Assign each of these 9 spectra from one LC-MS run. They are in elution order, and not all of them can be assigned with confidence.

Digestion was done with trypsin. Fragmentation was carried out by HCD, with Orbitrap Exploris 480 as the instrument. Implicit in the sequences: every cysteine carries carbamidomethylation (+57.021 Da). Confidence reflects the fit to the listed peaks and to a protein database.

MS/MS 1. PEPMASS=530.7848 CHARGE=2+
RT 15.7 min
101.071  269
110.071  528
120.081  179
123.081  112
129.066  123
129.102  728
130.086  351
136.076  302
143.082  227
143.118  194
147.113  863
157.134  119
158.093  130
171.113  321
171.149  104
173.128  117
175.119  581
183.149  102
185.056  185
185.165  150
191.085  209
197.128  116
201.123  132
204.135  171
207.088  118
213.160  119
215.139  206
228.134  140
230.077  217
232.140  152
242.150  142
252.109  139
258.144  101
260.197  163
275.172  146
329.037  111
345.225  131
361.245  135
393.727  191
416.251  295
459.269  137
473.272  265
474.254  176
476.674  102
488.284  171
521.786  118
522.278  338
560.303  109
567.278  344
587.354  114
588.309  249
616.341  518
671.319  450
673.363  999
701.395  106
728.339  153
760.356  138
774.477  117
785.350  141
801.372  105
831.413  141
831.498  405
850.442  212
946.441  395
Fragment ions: y1 147.113, y1-H2O 129.102, y8 831.498, y1-NH3 130.086, precursor-NH3++ 522.278, y8++ 416.251, y9++ 473.272, b2 230.077, y2 260.197, y3 361.245, precursor-H2O++ 521.786, y7 774.477, b8 801.372
Putative IDs:
1) DNGGDKLTIK - 99%
Elemental formula: C44H77N13O17
Error: -0.9 ppm

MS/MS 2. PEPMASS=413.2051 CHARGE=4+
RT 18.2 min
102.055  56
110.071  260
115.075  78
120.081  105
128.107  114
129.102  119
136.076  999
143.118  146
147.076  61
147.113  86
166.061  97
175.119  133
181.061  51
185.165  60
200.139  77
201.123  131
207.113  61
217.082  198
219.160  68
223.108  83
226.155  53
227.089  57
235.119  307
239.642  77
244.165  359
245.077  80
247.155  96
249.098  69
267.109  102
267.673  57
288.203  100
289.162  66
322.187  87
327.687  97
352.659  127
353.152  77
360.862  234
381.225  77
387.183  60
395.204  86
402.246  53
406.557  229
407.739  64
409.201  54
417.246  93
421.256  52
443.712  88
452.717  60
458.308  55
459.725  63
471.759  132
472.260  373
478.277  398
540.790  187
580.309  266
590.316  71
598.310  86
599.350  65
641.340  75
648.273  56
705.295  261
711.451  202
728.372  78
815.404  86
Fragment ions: imm Y 136.076, y4 478.277, y2 244.165, b7-NH3 705.295, imm H 110.071, b7-H2O++ 352.659, y1-H2O 129.102, y1 147.113, y7 815.404, y6 728.372, y4++ 239.642, b7-NH3++ 353.152, y3 381.225, y5 641.340, b9-H2O++ 452.717, imm E 102.055, b6-NH3 648.273, b8-H2O++ 409.201, y2-H2O 226.155
Putative IDs:
1) QEVHGNGLSSYPHPK - 99%
Elemental formula: C72H108N22O23
Error: -2.7 ppm

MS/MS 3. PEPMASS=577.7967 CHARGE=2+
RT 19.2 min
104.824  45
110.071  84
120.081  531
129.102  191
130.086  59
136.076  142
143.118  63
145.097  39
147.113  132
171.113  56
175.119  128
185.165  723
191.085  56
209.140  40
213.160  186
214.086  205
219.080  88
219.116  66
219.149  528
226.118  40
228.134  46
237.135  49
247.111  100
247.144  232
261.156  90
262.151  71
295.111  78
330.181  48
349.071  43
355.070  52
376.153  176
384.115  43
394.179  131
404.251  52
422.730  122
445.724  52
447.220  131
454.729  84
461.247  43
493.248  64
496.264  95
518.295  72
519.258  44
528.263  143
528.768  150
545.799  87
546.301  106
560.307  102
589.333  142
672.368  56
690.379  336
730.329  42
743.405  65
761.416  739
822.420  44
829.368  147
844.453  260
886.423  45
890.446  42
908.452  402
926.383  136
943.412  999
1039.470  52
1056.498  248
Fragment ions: y8 761.416, imm F 120.081, a2 219.149, y9 908.452, y7 690.379, y9-CH4SO 844.453, b2 247.144, y1-H2O 129.102, y10++ isotope 528.768, y10++ 528.263, y6 589.333, y1 147.113, b3 394.179, y9-CH4SO++ 422.730, precursor-CH4SO++ isotope 546.301, y10-CH4SO++ 496.264, precursor-CH4SO++ 545.799, y9++ 454.729, y5 518.295, y8-H2O 743.405, y1-NH3 130.086, y7-H2O 672.368, y4 404.251, y9-H2O++ 445.724, b3-CH4SO 330.181, y10-H2O++ 519.258, y9-H2O 890.446
Putative IDs:
1) VFM[+15.9949]ATANGTVK - 99%
Elemental formula: C50H83N13O16S
Error: -1.1 ppm

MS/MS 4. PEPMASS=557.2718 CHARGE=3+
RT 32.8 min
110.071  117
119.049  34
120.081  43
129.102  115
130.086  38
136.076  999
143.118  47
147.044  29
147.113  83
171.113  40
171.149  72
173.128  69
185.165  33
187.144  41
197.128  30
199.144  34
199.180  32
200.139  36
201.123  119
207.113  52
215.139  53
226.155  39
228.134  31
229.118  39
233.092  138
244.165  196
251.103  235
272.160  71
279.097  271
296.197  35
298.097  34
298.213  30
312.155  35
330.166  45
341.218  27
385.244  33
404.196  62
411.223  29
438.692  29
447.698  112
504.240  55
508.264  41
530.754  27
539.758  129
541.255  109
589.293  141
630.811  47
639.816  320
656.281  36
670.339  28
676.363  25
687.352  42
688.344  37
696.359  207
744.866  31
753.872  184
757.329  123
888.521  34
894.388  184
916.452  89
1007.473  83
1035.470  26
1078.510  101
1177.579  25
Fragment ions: imm Y 136.076, y11++ 639.816, b2 279.097, a2 251.103, y12++ 696.359, y2 244.165, y13++ 753.872, y7 894.388, y10++ 589.293, y9++ 539.758, y6 757.329, int(TV) 201.123, imm H 110.071, y1-H2O 129.102, y7++ 447.698, y4 541.255, y9 1078.510, y1 147.113, y8 1007.473, int(TVA) 272.160, int(TV-CO) 173.128, y3 404.196, y8++ 504.240, int(IT) 215.139, y11-H2O++ 630.811, int(VA-CO) 143.118, int(DIT) 330.166, y12-H2O++ 687.352, int(IT-CO) 187.144, int(VA) 171.113, y2-H2O 226.155, int(DI) 229.118, y1-NH3 130.086, y5 656.281, int(DIT-H2O) 312.155, int(HC) 298.097, int(ITVA) 385.244, y13-H2O++ 744.866, int(IT-H2O) 197.128, y7-H2O++ 438.692, y9-H2O++ 530.754, y10 1177.579
Putative IDs:
1) YDITVALHTDHCPK - 99%
Elemental formula: C73H112N20O23S
Error: +0.3 ppm

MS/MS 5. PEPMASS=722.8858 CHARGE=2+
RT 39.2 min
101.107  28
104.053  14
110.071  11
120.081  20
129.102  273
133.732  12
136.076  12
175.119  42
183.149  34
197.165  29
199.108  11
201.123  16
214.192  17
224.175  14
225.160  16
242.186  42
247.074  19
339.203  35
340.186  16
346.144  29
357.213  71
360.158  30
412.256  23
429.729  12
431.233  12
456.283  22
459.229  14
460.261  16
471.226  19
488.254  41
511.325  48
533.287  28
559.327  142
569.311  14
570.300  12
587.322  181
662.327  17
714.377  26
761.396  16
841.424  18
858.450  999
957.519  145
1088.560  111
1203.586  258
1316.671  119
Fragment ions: y7 858.450, y10 1203.586, b5 587.322, y8 957.519, a5 559.327, y11 1316.671, y9 1088.560, b3 357.213, b2 242.186, y1 175.119, b4 488.254, b3-H2O 339.203, int(LDM) 360.158, int(DMV) 346.144, y4 533.287, a1 101.107, precursor-NH3++ 714.377, int(DM) 247.074, b4-NH3 471.226, y7-NH3 841.424, a2 214.192, y5 662.327, b3-NH3 340.186, b2-NH3 225.160, a4 460.261, y6 761.396, int(LDMV) 459.229, b2-H2O 224.175, imm M 104.053, b5-H2O 569.311, y7++ 429.729, b5-NH3 570.300
Putative IDs:
1) KLDMVPVECVVR - 99%
Elemental formula: C62H109N17O18S2
Error: -0.5 ppm

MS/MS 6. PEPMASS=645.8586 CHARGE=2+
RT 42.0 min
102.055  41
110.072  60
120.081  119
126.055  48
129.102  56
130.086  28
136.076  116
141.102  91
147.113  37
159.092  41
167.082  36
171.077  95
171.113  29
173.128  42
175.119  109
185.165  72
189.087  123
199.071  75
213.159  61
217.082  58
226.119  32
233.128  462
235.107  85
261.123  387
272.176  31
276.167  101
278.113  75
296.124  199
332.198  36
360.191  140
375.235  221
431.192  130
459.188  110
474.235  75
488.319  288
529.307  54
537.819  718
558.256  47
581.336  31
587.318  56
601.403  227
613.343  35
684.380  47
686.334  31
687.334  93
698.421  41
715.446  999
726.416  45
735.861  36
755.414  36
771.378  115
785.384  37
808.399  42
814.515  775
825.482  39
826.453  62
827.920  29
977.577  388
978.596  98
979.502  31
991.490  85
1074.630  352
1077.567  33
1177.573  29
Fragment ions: y6 715.446, y7 814.515, y9++ 537.819, int(PY-CO) 233.128, y8 977.577, int(PY) 261.123, y9 1074.630, y4 488.319, y5 601.403, y3 375.235, b3-H2O 296.124, int(PYV) 360.191, a2 189.087, imm Y 136.076, b4-H2O 459.188, y1 175.119, y2 276.167, b2-H2O 199.071, int(PYVN) 474.235, int(IV-CO) 185.165, int(IV) 213.159, b2 217.082, int(PYVNL) 587.318, y9-NH3++ 529.307, b5-H2O 558.256, y6-NH3 698.421, a1 102.055, b7-H2O 785.384, y10++ 581.336
Putative IDs:
1) ESPYVNLIVTR - 99%
Elemental formula: C58H95N15O18
Error: +3.6 ppm

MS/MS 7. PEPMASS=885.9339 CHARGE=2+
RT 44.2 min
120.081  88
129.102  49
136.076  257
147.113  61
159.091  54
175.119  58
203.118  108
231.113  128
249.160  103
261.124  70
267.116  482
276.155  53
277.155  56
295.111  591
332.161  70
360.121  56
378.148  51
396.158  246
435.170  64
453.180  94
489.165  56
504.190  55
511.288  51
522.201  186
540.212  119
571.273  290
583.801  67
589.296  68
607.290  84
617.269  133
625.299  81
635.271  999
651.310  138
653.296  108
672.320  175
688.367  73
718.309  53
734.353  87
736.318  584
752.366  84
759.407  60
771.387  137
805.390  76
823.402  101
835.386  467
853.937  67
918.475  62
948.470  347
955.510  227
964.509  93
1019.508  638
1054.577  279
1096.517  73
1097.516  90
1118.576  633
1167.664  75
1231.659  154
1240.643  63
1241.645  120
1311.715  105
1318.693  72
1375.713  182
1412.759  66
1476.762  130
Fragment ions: y5 635.271, y9 1019.508, y10 1118.576, b2 295.111, y6 736.318, a2 267.116, y7 835.386, y8 948.470, y5-CH4SO 571.273, y10-CH4SO 1054.577, b3 396.158, y9-CH4SO 955.510, b5-H2O 522.201, y13 1375.713, y6-CH4SO 672.320, y11 1231.659, y7-CH4SO 771.387, y14 1476.762, b2-CH4SO 231.113, b5 540.212, b6 653.296, y13-CH4SO 1311.715, b8 823.402, b4 453.180, imm F 120.081, b7-H2O 734.353, b7 752.366, a6 625.299, b8-H2O 805.390, y11-CH4SO 1167.664, y13++ 688.367, y12 1318.693, b3-CH4SO 332.161, b6-CH4SO 589.296, precursor-CH4SO++ 853.937, y14-CH4SO 1412.759, b4-H2O 435.170, b9-H2O 918.475, y1 147.113, b8-CH4SO 759.407, int(PM[+15.9949]D) 360.121, int(PM[+15.9949]DE) 489.165, y2 276.155, y6-H2O 718.309, b3-H2O 378.148, y1-H2O 129.102
Putative IDs:
1) M[+15.9949]FTGSIVAIVTPM[+15.9949]DEK - 65%
2) M[+15.9949]FTGSIVALVTPM[+15.9949]DEK - 30%
The I/L forms fit the peaks equally well.

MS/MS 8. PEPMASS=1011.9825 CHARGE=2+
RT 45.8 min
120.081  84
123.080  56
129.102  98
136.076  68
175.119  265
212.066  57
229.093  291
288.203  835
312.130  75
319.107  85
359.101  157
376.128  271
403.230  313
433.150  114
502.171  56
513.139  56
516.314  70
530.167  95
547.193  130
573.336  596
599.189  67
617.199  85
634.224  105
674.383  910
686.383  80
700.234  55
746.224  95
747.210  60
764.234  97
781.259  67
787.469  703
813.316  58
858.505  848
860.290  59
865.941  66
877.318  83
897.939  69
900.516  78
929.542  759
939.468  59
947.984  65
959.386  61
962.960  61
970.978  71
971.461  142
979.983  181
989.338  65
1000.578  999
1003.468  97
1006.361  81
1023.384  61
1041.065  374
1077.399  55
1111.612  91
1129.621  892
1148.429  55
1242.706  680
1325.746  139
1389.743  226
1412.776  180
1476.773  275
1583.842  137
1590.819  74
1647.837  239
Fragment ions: y10 1000.578, y6 674.383, y11 1129.621, y8 858.505, y2 288.203, y9 929.542, y7 787.469, y12 1242.706, y5 573.336, y3 403.230, b2 229.093, y14 1476.773, b3 376.128, y1 175.119, y16 1647.837, y13 1389.743, precursor-CH4SO++ 979.983, y14-CH4SO 1412.776, b3-NH3 359.101, y13-CH4SO 1325.746, y16-CH4SO 1583.842, b5 547.193, b4 433.150, b6 634.224, b7-NH3 764.234, precursor-NH3++ 1003.468, b5-NH3 530.167, y11-H2O 1111.612, int(NM[+15.9949]G) 319.107, b6-NH3 617.199, b8-NH3 877.318, b9-NH3 1006.361, b3-CH4SO 312.130, y15 1590.819, y4 516.314, y17++ 897.939, b7 781.259, y17-CH4SO++ 865.941, b9-CH4SO 959.386, b9 1023.384, b2-NH3 212.066, b10-NH3 1077.399, b11-NH3 1148.429
Putative IDs:
1) NNM[+15.9949]GNSM[+15.9949]LEAAALTGLDLR - 99%
Elemental formula: C81H139N25O31S2
Error: -0.3 ppm

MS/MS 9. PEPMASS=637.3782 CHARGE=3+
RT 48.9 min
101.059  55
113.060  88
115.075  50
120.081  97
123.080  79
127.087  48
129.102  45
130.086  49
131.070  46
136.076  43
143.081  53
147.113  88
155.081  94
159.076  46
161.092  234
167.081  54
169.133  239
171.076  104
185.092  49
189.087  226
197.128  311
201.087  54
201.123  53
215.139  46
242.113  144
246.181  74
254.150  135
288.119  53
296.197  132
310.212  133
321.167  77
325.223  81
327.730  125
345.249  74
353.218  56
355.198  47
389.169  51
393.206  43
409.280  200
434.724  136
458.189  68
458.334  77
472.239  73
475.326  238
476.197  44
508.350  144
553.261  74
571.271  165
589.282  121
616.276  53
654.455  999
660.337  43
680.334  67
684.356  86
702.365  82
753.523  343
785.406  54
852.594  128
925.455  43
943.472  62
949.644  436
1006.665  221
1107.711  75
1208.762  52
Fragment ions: y6 654.455, y9 949.644, y7 753.523, int(PV) 197.128, int(PV-CO) 169.133, y9++ 475.326, a2 161.092, b2 189.087, y10 1006.665, int(VPVI) 409.280, b6-H2O 571.271, int(PVIVV) 508.350, b3-H2O 242.113, int(GPV) 254.150, int(PVI) 310.212, int(PVV) 296.197, y8 852.594, y6++ 327.730, b6 589.282, b2-H2O 171.076, int(GP) 155.081, y1 147.113, b7-H2O 684.356, b7 702.365, y4 458.334, y11 1107.711, y3 345.249, y2 246.181, b5-H2O 458.189, b10-H2O 943.472, int(GPVV) 353.218, b8-H2O 785.406, int(AE) 201.087, int(SAE) 288.119, int(SI) 201.123, y12 1208.762, b4 389.169, y1-NH3 130.086, int(GP-CO) 127.087, int(TGPV) 355.198, int(LT) 215.139, int(SA) 159.076, y1-H2O 129.102, b5 476.197
Putative IDs:
1) TSAESILTTGPVVPVIVVK - 99%
Elemental formula: C87H152N20O27
Error: -0.4 ppm